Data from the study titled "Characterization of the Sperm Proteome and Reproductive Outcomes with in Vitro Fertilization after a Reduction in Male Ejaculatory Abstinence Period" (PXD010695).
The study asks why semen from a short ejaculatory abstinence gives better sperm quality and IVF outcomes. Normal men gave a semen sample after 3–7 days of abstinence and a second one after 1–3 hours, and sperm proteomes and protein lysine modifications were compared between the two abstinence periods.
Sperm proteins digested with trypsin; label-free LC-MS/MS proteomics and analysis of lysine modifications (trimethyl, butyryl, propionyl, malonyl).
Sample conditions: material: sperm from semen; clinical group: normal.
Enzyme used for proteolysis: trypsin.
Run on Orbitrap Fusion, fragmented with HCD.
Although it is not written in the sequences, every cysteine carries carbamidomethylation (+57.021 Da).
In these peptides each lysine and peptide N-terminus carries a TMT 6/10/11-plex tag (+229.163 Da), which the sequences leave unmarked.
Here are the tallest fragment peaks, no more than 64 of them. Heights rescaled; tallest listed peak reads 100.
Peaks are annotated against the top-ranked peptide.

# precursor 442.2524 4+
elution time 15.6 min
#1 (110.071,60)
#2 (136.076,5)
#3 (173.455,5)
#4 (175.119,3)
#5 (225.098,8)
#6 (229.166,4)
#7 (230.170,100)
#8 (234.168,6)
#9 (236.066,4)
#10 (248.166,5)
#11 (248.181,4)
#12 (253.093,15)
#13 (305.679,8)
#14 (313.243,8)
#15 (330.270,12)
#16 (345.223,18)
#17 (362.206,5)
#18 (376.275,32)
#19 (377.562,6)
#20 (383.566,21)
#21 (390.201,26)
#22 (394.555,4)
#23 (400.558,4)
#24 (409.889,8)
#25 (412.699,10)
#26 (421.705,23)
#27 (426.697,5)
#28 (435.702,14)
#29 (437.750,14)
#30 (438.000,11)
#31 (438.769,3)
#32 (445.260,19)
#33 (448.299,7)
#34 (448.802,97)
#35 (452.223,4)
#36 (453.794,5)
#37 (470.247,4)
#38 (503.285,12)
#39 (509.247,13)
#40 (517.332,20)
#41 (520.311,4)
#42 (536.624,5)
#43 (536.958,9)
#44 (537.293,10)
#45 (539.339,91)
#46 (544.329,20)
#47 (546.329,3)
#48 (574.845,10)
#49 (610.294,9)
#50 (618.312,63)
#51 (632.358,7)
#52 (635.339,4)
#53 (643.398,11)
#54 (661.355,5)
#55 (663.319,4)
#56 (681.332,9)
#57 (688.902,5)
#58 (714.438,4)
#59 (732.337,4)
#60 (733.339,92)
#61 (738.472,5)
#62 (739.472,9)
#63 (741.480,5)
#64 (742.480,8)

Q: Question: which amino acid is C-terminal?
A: Lysine (K).

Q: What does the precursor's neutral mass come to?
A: M = (m/z − 1.00728) × 4 = 1764.980 Da.

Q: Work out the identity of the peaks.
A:
y1 +K 376.275
y2 +Y 539.339
y3++ +K 448.802
y4++ +H 517.332
y4+++ 345.223
y5++ +D 574.845
y5+++ 383.566
y6++ +D 632.358
y7++ +L 688.902
b1 +C 390.201
b2 +L 503.285
b3 +D 618.312
b4 +D 733.339
b5++ +H 435.702
b6+++ +K 409.889
b5-H2O++ 426.697
a1 362.206
prec-H2O++++ 437.750
prec-NH3++++ 438.000
internal DH-CO 225.098
internal DH 253.093
imm H 110.071
imm Y 136.076
tag ion 230.170

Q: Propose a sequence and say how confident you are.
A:
* CLDDHKYK (almost certain, 99%)
Probable co-eluting peptide: NTVVATGGYGR/3 at m/z 441.91, with y1 175.119, b2 445.260, y4 452.223, y5 509.247, b3 544.329, y6 610.294, b4 643.398, y7 681.332, b5 714.438